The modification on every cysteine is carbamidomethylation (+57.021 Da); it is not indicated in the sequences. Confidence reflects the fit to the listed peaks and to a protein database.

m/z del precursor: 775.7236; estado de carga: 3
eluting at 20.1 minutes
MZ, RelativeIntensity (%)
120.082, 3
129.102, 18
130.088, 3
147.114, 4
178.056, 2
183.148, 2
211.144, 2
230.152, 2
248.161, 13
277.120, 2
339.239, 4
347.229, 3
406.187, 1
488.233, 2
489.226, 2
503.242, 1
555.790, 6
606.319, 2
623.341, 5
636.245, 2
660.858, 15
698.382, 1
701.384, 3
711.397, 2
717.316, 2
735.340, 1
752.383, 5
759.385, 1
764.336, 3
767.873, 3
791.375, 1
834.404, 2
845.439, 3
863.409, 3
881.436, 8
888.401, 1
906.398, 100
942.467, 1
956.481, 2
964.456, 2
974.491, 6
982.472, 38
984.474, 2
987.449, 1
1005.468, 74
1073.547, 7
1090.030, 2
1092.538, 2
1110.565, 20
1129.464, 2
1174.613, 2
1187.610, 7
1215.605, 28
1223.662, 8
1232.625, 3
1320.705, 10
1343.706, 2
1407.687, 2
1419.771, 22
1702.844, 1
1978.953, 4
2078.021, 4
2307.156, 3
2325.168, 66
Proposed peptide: AAFERESDVPLKTEEFEVTK (99%)
Modifications: none | Bond coverage: 12 of 19 | Source protein: Myeloid-derived growth factor (MYDGF, Q969H8) | Residues: 126-145 | Order not fixed by the main ion series: A1-S7, F16-E17
Fragment annotation: y1 (147.114), y2 (248.161), y3 (347.229), y5 (623.341), y6 (752.383), y7 (881.436), y8 (982.472), y9 (1110.565), y9++ (555.790), y10 (1223.662), y11 (1320.705), y11++ (660.858), y12 (1419.771), b7 (791.375), b8 (906.398), b9 (1005.468), b9++ (503.242), b11 (1215.605), b12 (1343.706), b15 (1702.844), b17 (1978.953), b18 (2078.021), b19++ (1090.030), y1-H2O (129.102), y1-NH3 (130.088), y2-H2O (230.152), y5-NH3 (606.319), y7-H2O (863.409), y8-H2O (964.456), y12-H2O++ (701.384), y13-NH3++ (759.385), b8-H2O (888.401), b9-H2O (987.449), a11 (1187.610), p (2325.168), PL-CO internal (183.148), PL internal (211.144), FE internal (277.120), PLK internal (339.239), KTEE internal (488.233), Imm-F (120.082)

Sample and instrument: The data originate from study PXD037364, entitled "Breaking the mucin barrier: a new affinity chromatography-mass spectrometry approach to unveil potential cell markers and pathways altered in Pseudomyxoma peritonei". Species listed for the study: Homo sapiens and Trypanosoma cruzi cruzi. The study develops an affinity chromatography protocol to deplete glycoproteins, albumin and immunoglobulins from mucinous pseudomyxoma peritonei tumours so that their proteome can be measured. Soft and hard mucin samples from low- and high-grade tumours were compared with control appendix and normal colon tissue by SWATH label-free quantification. The digest was prepared with trypsin. Instrument = TripleTOF 6600.